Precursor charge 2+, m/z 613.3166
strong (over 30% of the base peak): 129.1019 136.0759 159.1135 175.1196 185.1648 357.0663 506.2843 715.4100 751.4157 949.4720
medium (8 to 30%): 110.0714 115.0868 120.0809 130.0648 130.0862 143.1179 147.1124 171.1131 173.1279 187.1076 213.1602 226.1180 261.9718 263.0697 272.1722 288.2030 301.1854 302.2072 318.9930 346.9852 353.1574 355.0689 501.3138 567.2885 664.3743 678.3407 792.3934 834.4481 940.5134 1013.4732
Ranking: {"VLDM(+15.99)SYNVIR": 0.99}
Formula: C53H88N14O17S
Monoisotopic mass: 1224.6173 Da
Explained intensity: 40%
Protein match: Uncharacterized protein (PTTT1_LOCUS14628, A0A8J9SIR6)
Residues the ladder does not order: V1-L2, D3-M4, N7-V8
Explained peaks: 136.0759 is Y immonium, 175.1196 is y1, 185.1648 is a2, 213.1602 is b2, 288.2030 is y2, 501.3138 is y4, 664.3743 is y5, 751.4157 is y6, 834.4481 is y7-CH4SO, 949.4720 is y8-CH4SO, 1013.4732 is y8

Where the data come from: The specimen is from Phaeodactylum tricornutum. Sample details: strain: Pt1 CCMP2561; material: cells; time: 7 days. The peptides come from proteins digested with trypsin. Spectra were acquired by HCD fragmentation; the instrument was Q Exactive HF.